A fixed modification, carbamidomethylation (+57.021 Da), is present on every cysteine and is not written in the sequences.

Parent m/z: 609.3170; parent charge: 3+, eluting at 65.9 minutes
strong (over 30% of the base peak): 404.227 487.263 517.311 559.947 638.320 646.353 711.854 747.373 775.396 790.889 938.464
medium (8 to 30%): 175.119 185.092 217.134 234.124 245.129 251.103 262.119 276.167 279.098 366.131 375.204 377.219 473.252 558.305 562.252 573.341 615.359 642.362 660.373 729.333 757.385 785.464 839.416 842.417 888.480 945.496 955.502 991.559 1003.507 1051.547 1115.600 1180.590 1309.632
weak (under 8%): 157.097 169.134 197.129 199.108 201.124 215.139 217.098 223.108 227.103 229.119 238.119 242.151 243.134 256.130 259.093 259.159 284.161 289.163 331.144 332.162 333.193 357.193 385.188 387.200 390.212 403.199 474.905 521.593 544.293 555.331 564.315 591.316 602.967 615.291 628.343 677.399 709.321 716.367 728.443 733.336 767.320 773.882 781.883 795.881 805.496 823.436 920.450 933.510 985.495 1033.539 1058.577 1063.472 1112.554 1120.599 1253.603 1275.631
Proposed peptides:
- KTFPVSYDLEELQTR (prob. 0.99)
Modified residues: none
Theoretical neutral mass: 1824.9258 Da
Precursor mass error: +1.9 ppm
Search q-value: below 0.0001
Protein: UDP-glucuronosyltransferase (LOC100755423, A0A8C2L8W6)
Location: 78-92
Organism: Cricetulus griseus
Residues the ladder does not order: K1-F3, P4-V5
Assigned peaks: {"175.12": "y1", "259.16": "y4++", "276.17": "y2", "284.16": "internal PVS", "366.13": "internal SYD", "377.22": "b3", "387.20": "y3-NH3", "404.23": "y3", "517.31": "y4", "555.33": "b5-H2O", "562.25": "internal PVSYD", "573.34": "b5", "628.34": "y5-H2O", "642.36": "b6-H2O", "646.35": "y5", "660.37": "b6", "716.37": "y12-H2O++", "757.39": "y6-H2O", "775.40": "y6", "823.44": "b7", "888.48": "y7", "920.45": "b8-H2O", "938.46": "b8", "985.50": "y8-H2O", "1003.51": "y8", "1033.54": "b9-H2O", "1051.55": "b9", "1180.59": "b10", "1253.60": "y10", "1309.63": "b11"}
Probable second peptide in the scan: FPSAFCGICGLKPTGGR, charge 3, m/z 608.97; its peaks: b2 245.13, y3 289.16, b3 332.16, y4 390.21, b4 403.20, y5 487.26, y6 615.36, y7 728.44, b7 767.32, y8 785.46, y9 945.50, y10 1058.58, y11 1115.60, y12 1275.63

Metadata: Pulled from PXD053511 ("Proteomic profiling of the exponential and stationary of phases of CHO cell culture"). Biological source: Cricetulus griseus. Recorded for this sample: strain: CHO-K1GS (non-antibody producing); material: cell pellet; medium: CD FortiCHO with 4 mM L-glutamine; treatment: cycloheximide before harvest; dose: 100 µg/ml for 5 min; time: 96 h (exponential phase). The protease here was trypsin. MS/MS on Orbitrap Eclipse, fragmentation by HCD.